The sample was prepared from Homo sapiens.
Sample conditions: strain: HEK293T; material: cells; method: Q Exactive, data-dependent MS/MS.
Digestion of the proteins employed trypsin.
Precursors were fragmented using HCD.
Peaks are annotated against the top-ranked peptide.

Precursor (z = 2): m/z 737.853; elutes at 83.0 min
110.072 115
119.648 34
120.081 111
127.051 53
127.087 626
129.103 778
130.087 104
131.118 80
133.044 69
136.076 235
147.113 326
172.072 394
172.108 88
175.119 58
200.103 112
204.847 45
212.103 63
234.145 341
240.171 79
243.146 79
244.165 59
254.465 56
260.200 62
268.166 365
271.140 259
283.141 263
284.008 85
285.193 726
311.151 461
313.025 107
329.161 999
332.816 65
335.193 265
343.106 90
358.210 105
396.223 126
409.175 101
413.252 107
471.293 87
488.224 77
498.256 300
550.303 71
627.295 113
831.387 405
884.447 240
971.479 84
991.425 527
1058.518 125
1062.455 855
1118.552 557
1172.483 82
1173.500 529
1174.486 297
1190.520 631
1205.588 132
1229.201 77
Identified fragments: 1062.455 -> y_9 | 129.103 -> a_1 | 285.193 -> b_2 | 1190.520 -> y_10 | 1173.500 -> y_10-17 | 991.425 -> y_8 | 831.387 -> y_7 | 268.166 -> b_2-17 | 234.145 -> y_2 | 147.113 -> y_1 | 498.256 -> y_4 | 335.193 -> y_3 | 136.076 -> Imm-Y | 396.223 -> b_3-17 | 627.295 -> y_5 | 200.103 -> int. QA | 120.081 -> Imm-F | 413.252 -> b_3 | 130.087 -> y_1-17 | 172.108 -> int. QA-28 | 133.044 -> Imm-C(cam)
Sequence: (carb)-LKQAC(cam)GFEYTSK
Match confidence: 99%
Modified residues: carbamylation on the N-terminus and carbamidomethylation on C5
Theoretical neutral mass: 1473.6922 Da
Matched intensity: 54%
Backbone bonds with an ion: 9 of 11
Protein match: Cullin-1 (CUL1, Q13616)
Position in protein: 492-503
Taxon: Homo sapiens